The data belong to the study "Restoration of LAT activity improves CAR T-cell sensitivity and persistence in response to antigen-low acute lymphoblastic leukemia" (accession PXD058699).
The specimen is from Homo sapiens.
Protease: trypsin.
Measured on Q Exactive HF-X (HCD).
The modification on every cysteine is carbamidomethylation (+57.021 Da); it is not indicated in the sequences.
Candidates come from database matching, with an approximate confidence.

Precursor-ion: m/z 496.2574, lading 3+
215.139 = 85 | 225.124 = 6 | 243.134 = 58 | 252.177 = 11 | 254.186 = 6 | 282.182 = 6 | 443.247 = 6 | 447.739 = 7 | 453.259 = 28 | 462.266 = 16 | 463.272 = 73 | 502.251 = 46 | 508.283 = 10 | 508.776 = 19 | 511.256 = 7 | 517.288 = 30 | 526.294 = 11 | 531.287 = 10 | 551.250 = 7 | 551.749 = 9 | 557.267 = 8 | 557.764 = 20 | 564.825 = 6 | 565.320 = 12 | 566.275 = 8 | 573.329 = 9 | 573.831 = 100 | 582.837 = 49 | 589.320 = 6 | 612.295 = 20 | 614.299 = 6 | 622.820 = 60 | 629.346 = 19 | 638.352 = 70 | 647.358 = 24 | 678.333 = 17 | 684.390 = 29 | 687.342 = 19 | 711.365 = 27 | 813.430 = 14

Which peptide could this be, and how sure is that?
LELQGPR[Label:13C(6)]GS[Phospho]PNAR[Label:13C(6)]
Certainty: 99%
Could also be: none in contention

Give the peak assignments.
215.139 [a2] | 225.124 [b2-H2O] | 243.134 [b2] | 252.177 [y2] | 453.259 [y9-H3PO4++] | 463.272 [y4] | 502.251 [y9++] | 517.288 [y10-H3PO4++] | 557.267 [y10-H2O++] | 557.764 [y10-NH3++] | 566.275 [y10++] | 573.831 [y11-H3PO4++] | 589.320 [y6-H3PO4] | 622.820 [y11++] | 638.352 [b6] | 678.333 [y12-H2O++] | 687.342 [y12++]